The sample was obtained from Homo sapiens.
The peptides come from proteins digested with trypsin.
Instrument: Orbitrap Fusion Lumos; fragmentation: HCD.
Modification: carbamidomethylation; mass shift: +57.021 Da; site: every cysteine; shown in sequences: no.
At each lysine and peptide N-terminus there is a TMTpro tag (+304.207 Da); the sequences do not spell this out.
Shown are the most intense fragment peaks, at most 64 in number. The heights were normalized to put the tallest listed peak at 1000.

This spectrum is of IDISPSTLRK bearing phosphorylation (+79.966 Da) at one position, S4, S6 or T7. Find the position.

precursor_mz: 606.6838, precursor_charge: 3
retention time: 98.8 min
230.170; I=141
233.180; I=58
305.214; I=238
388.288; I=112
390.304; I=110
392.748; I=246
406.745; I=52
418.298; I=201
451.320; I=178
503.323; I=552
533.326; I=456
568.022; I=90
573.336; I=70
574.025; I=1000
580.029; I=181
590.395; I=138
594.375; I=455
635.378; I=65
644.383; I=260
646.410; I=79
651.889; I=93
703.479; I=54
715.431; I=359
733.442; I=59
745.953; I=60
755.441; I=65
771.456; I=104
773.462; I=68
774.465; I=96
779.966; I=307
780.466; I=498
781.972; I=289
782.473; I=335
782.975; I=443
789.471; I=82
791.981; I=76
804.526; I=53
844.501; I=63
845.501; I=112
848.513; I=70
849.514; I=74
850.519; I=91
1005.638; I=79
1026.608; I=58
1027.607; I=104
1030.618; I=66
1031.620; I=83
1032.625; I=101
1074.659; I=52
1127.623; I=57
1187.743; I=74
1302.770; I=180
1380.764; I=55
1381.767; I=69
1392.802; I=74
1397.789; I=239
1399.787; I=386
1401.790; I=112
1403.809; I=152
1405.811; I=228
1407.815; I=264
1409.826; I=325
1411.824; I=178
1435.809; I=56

The assignment to S4 agrees with y6++ at 503.323 and y6 at 1005.638, while the assignment to S6 does not. Looking at y6++ at 503.323 and y6 at 1005.638, the match is with S4, not with T7. The residue carrying it is S4: IDIS(ph)PSTLRK.

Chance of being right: 99%
Fragment matches:
574.03,p-H3PO4+++
503.32,y6++
533.33,b2
594.38,y8-H3PO4++
715.43,b4-H3PO4
305.21,cleaved tag
418.30,b1
1302.77,y9-H3PO4
451.32,y1
590.40,y2-NH3
390.30,a1
651.89,y9-H3PO4++
646.41,b3
1005.64,y6
1187.74,y8-H3PO4
635.38,b9-H3PO4++
703.48,y3-NH3
804.53,y4-NH3
1074.66,y7-H3PO4